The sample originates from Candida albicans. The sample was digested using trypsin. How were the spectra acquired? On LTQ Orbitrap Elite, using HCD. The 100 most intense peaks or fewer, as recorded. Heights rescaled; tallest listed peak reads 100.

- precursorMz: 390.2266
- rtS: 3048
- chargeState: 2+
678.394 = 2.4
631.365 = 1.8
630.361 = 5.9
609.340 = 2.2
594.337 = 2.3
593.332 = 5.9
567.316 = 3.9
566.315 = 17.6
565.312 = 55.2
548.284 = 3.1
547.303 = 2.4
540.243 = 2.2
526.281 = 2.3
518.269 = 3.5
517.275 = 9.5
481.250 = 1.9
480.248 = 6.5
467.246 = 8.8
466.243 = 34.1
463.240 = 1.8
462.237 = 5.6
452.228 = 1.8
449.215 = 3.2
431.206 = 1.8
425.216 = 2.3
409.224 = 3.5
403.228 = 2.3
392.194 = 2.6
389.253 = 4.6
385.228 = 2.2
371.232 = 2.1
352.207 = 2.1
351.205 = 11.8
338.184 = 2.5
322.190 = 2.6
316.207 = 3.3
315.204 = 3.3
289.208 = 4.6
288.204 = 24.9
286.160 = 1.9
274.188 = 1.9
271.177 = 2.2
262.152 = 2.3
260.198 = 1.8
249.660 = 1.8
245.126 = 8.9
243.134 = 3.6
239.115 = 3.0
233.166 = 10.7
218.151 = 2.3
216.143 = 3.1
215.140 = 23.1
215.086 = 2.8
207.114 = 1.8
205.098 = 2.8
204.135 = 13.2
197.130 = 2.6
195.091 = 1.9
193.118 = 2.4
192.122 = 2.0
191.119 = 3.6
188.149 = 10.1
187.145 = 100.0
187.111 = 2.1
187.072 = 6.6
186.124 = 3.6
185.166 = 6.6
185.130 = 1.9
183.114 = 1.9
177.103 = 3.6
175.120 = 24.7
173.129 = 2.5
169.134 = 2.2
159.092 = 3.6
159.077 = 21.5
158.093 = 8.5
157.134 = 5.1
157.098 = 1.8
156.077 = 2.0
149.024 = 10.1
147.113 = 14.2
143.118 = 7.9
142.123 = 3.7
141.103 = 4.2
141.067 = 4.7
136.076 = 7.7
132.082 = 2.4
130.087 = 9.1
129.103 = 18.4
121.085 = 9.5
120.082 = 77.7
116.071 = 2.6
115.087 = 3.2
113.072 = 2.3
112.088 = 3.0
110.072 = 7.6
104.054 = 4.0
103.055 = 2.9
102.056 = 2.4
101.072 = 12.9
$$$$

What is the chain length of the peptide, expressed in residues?
7 residues.

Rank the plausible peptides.
TLVGFSR (99%)

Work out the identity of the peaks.
112.088: immonium R-17, 120.082: immonium F, 121.085: immonium F+i, 129.103: int. VG-28, 157.098: int. VG, 158.093: y1-17, 175.120: y1, 177.103: int. GF-28, 187.145: a2, 188.149: a2+i, 197.130: b2-18, 205.098: int. GF, 215.140: b2, 216.143: b2+i, 245.126: y2-17, 262.152: y2, 371.232: b4, 392.194: y3-17, 409.224: y3, 449.215: y4-17, 466.243: y4, 467.246: y4+i, 547.303: y5-18, 548.284: y5-17, 565.312: y5, 566.315: y5+i, 567.316: y5+2i, 678.394: y6

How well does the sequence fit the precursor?
The calculated m/z comes out at 390.2241, for an error of +6.3 ppm.

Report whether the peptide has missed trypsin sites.
No.

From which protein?
Probable NADPH dehydrogenase (CAALFM_C601420CA, Q5A4J9), residues 342 to 348.

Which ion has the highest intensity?
You are looking at a2 at m/z 187.145, which corresponds to the first 2 residues (TL), charge 1+, minus CO.